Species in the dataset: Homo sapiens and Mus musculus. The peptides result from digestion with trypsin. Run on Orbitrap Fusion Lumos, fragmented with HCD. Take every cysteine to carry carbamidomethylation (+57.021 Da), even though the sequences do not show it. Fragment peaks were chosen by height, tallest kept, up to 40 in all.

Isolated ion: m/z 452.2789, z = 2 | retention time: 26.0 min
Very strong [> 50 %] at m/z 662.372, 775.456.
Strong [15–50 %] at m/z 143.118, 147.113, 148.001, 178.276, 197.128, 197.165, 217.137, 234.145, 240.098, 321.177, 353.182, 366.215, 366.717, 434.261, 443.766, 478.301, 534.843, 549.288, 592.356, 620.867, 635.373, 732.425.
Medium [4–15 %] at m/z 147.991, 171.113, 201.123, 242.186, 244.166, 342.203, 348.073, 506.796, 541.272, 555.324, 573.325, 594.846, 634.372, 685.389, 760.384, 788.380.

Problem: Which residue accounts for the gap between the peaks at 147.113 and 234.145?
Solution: The difference is 87.032, which corresponds to serine (S), residue mass 87.032.

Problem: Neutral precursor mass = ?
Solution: First m/z − 1.00728, then × 2: 902.543 Da.

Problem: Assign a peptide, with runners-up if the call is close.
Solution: KLIDLSSK (very high)

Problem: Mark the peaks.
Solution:
y1 147.113
int. LS 201.123
y2 234.145
b2 242.186
y3 321.177
int. LID 342.203
y4 434.261
prec-NH3++ 443.766
y5 549.288
y6 662.372
y7 775.456

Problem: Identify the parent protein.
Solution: CWF19-like protein 2 (CWF19L2, Q2TBE0, Homo sapiens), residues 801 to 808; number of other genes with the same peptide: 1.

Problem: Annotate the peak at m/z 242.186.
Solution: The ion observed at m/z 242.186 is b2. It represents the first 2 residues (KL), charge 1+.

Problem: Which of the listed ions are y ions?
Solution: y1, y2, y3, y4, y5, y6 and y7.

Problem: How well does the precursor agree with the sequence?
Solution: Calculated m/z 452.2791 implies an error of -0.5 ppm.